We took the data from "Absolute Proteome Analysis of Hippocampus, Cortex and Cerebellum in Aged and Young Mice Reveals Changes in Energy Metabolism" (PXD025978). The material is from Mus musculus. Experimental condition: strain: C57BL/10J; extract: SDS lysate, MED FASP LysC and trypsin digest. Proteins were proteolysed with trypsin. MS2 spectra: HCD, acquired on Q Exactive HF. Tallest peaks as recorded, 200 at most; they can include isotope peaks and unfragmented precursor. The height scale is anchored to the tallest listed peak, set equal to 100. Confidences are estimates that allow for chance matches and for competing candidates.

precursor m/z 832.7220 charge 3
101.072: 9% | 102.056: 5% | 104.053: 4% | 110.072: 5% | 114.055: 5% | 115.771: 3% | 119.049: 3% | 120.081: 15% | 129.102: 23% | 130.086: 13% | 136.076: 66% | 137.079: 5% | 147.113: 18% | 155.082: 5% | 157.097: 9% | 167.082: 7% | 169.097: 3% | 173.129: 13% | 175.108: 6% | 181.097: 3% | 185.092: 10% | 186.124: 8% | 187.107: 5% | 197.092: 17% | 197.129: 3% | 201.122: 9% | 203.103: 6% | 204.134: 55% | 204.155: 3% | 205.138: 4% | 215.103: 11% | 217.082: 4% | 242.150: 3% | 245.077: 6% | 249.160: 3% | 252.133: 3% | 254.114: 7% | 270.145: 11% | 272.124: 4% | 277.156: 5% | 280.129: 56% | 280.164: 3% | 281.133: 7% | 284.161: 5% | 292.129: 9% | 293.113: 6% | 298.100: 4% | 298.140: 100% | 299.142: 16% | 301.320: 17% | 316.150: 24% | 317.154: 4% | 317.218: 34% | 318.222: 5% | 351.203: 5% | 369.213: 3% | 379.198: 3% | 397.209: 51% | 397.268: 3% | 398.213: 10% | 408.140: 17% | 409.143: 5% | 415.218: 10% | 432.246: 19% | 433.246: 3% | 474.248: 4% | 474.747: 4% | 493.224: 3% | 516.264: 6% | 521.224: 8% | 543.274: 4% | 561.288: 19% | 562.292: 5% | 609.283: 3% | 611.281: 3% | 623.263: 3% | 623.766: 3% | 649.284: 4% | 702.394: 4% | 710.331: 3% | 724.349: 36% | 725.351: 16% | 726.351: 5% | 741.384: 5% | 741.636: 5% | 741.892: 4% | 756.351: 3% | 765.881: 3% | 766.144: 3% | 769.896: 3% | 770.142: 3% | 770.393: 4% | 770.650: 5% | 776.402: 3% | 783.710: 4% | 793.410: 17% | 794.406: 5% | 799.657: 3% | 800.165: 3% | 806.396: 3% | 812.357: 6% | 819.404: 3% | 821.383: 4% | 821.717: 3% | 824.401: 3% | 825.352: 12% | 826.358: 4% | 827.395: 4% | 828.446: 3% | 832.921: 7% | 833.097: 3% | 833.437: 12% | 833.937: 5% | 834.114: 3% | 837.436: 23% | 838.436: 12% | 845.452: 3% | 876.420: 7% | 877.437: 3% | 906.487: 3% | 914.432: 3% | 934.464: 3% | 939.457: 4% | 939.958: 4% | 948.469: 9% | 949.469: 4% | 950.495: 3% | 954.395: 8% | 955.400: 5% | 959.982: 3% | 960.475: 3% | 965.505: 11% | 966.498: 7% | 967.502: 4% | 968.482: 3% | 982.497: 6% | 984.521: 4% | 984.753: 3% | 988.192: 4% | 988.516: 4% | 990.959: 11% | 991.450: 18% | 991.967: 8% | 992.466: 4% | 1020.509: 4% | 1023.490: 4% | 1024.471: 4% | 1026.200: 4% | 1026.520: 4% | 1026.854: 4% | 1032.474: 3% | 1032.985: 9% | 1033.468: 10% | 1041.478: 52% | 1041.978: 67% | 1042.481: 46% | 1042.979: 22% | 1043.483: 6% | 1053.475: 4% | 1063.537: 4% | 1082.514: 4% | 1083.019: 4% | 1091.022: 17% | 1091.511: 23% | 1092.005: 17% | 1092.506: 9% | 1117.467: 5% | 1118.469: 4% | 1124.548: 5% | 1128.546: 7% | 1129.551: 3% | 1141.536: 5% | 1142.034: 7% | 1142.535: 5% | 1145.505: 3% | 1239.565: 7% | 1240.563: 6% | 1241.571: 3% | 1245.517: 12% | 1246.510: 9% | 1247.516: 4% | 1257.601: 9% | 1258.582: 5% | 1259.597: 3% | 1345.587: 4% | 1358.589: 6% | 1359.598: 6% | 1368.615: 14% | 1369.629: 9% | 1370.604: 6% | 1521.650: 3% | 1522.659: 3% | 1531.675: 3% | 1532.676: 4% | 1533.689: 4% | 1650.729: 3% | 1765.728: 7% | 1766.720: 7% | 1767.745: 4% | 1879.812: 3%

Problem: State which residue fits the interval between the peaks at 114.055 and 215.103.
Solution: For a gap of 101.048, the match is threonine (T), with residue mass 101.048.

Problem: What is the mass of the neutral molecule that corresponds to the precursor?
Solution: Computed: 2495.144 Da. Method: (m/z − 1.00728) × 3.

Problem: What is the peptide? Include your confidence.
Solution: (ac)-ATTVTCTRFTDEYQLYEDIGK (prob. 0.99)

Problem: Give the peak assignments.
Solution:
immonium Q: 101.072
immonium E: 102.056
b1: 114.055
immonium F: 120.081
y1-H2O: 129.102
y1-NH3: 130.086
immonium Y: 136.076
immonium Y iso1: 137.079
y1: 147.113
internal TV-CO: 173.129
internal TT-CO: 175.108
internal TT-H2O: 185.092
y2-H2O: 186.124
a2: 187.107
b2-H2O: 197.092
internal TV: 201.122
internal TT: 203.103
y2: 204.134
y2 iso1: 205.138
b2: 215.103
internal TD: 217.082
internal QL: 242.150
internal DE: 245.077
internal LY-CO: 249.160
internal LY: 277.156
internal YQ: 292.129
internal EY: 293.113
b3-H2O: 298.140
b3-H2O iso1: 299.142
b3: 316.150
b3 iso1: 317.154
y3: 317.218
y3 iso1: 318.222
b4-H2O: 397.209
b4-H2O iso1: 398.213
internal DEY: 408.140
internal DEY iso1: 409.143
b4: 415.218
y4: 432.246
y4 iso1: 433.246
y8-H2O²⁺: 474.248
y8-H2O²⁺ iso1: 474.747
b5: 516.264
internal LYED: 521.224
y5-H2O: 543.274
y5: 561.288
y5 iso1: 562.292
b11-H2O²⁺: 611.281
y6: 724.349
y6 iso1: 725.351
y6 iso2: 726.351
y7: 837.436
y7 iso1: 838.436
b8: 876.420
y15²⁺: 939.457
y15²⁺ iso1: 939.958
y8-NH3: 948.469
y8-NH3 iso1: 949.469
y8: 965.505
y16²⁺: 990.959
b9: 1023.490
y17-H2O²⁺: 1032.474
y17²⁺: 1041.478
y17²⁺ iso1: 1041.978
y17²⁺ iso2: 1042.481
y17²⁺ iso3: 1042.979
y18-NH3²⁺: 1082.514
y18-NH3²⁺ iso1: 1083.019
y18²⁺: 1091.022
b10: 1124.548
y9: 1128.546
y9 iso1: 1129.551
y19²⁺: 1141.536
y19²⁺ iso1: 1142.034
y19²⁺ iso2: 1142.535
b11: 1239.565
b11 iso1: 1240.563
b11 iso2: 1241.571
y10: 1257.601
b12: 1368.615
b12 iso1: 1369.629
b13: 1531.675
b13 iso1: 1532.676
b13 iso2: 1533.689

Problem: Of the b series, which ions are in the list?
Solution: b1, b2, b3, b4, b5, b8, b9, b10, b11, b12 and b13.

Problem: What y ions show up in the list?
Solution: y1, y2, y3, y4, y5, y6, y7, y8, y9, y10, y15, y16, y17, y18 and y19.

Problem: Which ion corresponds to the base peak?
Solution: It is b3-H2O at m/z 298.140: the first 3 residues (ATT), charge 1+ after loss of water.

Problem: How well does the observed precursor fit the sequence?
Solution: Since the calculated m/z is 832.7248, the error works out to -3.4 ppm.